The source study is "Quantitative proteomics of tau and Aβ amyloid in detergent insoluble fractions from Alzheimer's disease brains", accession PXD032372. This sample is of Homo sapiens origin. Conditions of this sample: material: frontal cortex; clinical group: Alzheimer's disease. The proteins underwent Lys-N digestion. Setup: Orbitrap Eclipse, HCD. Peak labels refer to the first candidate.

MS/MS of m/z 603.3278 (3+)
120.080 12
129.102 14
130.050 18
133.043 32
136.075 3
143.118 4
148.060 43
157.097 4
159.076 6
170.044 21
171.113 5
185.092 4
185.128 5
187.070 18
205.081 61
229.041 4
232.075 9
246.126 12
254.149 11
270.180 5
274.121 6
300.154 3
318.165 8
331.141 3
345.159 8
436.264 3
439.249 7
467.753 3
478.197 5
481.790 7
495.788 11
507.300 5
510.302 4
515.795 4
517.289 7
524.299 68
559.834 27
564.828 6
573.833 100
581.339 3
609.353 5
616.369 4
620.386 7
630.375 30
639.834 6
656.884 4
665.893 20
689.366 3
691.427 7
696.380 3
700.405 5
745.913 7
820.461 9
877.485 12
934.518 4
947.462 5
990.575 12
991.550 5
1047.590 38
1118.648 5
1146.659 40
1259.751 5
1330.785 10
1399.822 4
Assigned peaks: 148.060 is y_1 +E; 205.081 is y_2 +G; 318.165 is y_3 +I; 478.197 is y_4 +C[Carbamidomethyl]; 436.264 is b_4; 507.300 is b_5 +A; 620.386 is b_6 +L; 691.427 is b_7 +A; 820.461 is b_8 +E; 877.485 is b_9 +G; 439.249 is b_9++; 990.575 is b_10 +L; 495.788 is b_10++; 1047.590 is b_11 +G; 524.299 is b_11++; 1146.659 is b_12 +V; 573.833 is b_12++; 1259.751 is b_13 +I; 630.375 is b_13++; 1330.785 is b_14 +A; 665.893 is b_14++; 745.913 is b_15++ +C[Carbamidomethyl]; 130.050 is y_1-H2O; 187.070 is y_2-H2O; 300.154 is y_3-H2O; 564.828 is b_12-H2O++; 656.884 is b_14-H2O++; 129.102 is internal GV-CO; 143.118 is internal VA-CO; 157.097 is internal GV; 171.113 is internal VA; 185.128 is internal AL; 232.075 is internal AC[Carbamidomethyl]; 246.126 is internal C[Carbamidomethyl]I-CO; 270.180 is internal LGV; 274.121 is internal C[Carbamidomethyl]I; 331.141 is internal C[Carbamidomethyl]IG; 345.159 is internal IAC[Carbamidomethyl]; 133.043 is C(cam) immonium
Ranking:
* KVAHALAEGLGVIAC[Carbamidomethyl]IGE (99%)
Modified residues: carbamidomethylation on C15
Precursor error: -2.6 ppm
Intensity explained: 80%
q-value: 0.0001
Source protein: Triosephosphate isomerase (TPI1, P60174)
Precursor neutral mass: 1806.962 Da
Order taken from the database: K1-H4